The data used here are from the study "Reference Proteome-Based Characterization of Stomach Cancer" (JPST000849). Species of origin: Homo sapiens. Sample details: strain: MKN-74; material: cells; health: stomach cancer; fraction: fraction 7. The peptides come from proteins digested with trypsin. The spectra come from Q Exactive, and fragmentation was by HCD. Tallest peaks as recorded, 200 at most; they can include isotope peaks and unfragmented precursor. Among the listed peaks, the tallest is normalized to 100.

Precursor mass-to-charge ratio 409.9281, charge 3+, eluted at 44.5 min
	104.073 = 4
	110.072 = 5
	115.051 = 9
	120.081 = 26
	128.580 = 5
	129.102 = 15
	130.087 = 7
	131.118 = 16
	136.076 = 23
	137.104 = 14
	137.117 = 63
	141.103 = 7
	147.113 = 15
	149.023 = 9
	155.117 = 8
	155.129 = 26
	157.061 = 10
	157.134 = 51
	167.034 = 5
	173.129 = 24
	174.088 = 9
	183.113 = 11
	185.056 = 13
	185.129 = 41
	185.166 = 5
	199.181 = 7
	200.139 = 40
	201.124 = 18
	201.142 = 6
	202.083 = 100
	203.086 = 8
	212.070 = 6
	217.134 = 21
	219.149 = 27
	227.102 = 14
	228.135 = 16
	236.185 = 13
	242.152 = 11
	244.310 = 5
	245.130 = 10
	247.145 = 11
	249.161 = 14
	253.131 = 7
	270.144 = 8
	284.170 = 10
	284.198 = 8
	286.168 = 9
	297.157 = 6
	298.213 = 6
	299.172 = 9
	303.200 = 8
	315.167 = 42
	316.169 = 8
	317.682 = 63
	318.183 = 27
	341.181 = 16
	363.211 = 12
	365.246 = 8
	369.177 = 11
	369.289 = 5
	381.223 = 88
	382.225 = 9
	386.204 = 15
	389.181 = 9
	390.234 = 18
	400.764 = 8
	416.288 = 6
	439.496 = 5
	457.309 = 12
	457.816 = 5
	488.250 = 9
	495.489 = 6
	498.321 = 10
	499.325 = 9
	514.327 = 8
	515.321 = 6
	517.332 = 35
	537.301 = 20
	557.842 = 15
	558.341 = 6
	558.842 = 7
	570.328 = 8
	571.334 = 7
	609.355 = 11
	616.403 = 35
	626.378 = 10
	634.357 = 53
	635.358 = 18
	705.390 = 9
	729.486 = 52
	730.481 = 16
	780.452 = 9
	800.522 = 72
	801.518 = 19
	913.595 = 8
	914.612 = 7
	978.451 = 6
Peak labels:
137.117	y1-H2O+
155.129	y1+
173.129	a2+
183.113	b2-H2O+
201.124	b2+
284.170	y2+
284.198	int(ALV)
297.157	b3-H2O+
298.213	int(LAL)
299.172	int(NLA)
315.167	b3+
316.169	b3+ isotope
363.211	y3-H2O+
365.246	y6++
381.223	y3+
382.225	y3+ isotope
386.204	int(SNLA)
400.764	y7++
457.309	y8++
499.325	y4-H2O+
514.327	y9++
517.332	y4+
557.842	y10++
558.341	y10++ isotope
558.842	y10++ 2nd isotope
616.403	y5+
729.486	y6+
800.522	y7+
801.518	y7+ isotope
Candidates, best first:
* LSNLALVK[+8.0142]PEK[+8.0142] (99%)
Formula: C43[13C]12H98N10[15N]4O16
Precursor error: +4.5 ppm
Explained intensity: 39%